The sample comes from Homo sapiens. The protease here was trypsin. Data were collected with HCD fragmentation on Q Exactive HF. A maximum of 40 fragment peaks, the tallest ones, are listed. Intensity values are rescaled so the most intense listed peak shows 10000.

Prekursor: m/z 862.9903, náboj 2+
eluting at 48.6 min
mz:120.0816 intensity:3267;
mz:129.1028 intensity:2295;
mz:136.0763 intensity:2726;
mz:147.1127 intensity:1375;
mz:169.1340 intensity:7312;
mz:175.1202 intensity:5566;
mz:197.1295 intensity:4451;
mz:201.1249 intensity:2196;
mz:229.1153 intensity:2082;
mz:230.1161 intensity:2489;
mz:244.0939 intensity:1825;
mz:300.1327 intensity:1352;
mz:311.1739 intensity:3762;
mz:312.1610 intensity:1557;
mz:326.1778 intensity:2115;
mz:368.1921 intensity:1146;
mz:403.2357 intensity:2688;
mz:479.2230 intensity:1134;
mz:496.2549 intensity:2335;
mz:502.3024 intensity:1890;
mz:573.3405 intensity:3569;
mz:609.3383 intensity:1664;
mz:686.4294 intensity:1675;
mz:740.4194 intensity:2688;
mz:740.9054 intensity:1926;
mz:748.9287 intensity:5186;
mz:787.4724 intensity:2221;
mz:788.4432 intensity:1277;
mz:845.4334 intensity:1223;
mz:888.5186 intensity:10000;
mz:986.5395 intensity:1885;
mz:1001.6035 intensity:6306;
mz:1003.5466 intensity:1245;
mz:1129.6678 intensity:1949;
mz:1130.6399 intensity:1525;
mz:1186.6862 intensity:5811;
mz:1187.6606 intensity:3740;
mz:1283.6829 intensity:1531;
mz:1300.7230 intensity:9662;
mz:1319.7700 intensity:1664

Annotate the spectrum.
- y8, 888.5186
- y12, 1300.7230
- internal PV-CO, 169.1340
- y9, 1001.6035
- y11, 1186.6862
- y1, 175.1202
- y14++, 748.9287
- internal PV, 197.1295
- internal PVN, 311.1739
- y5, 573.3405
- y3, 403.2357
- y14-NH3++, 740.4194
- internal PVNGQ, 496.2549
- y7, 787.4724
- a2, 201.1249
- b3, 326.1778
- y10, 1129.6678
- y4, 502.3024
- y6, 686.4294
- internal PVNGQI, 609.3383
- internal NGQ, 300.1327
- internal PVNG, 368.1921

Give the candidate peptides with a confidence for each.
IDPVNGQITTIAVLDR
Certainty: almost certain
Alternatives: nothing close

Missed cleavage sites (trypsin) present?
None present.